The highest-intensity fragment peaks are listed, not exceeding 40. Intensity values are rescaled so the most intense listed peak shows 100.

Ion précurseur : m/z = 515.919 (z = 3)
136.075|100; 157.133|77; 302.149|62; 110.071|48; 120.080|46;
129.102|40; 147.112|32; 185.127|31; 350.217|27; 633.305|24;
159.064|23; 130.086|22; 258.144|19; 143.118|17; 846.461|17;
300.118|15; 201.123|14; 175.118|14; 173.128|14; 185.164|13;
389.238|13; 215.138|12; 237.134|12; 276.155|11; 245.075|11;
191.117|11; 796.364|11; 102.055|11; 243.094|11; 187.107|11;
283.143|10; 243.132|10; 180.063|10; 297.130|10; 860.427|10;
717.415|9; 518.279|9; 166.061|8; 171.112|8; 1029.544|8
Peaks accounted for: 102.06 [E immonium], 110.07 [H immonium], 129.10 [y1-H2O], 130.09 [y1-NH3], 136.08 [Y immonium], 147.11 [y1], 185.16 [a2], 258.14 [y2-H2O], 276.16 [y2], 350.22 [b3], 389.24 [y3], 518.28 [y4], 633.31 [y5], 796.36 [y6]
Peptide candidates:
1. IVHPDTSYDELEK - very strong, 99%
Molecular formula: C68H104N16O25
Calculated monoisotopic mass: 1544.7359 Da
Bond coverage: 7 of 12
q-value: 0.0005
Measured neutral mass: 1544.735 Da
Order not shown by the fragments: I1-H3, P4-S7

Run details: Enzyme used for proteolysis: trypsin. MS used: Q Exactive. Multiply charged fragments may be listed at their singly charged m/z, since the data were charge-deconvoluted.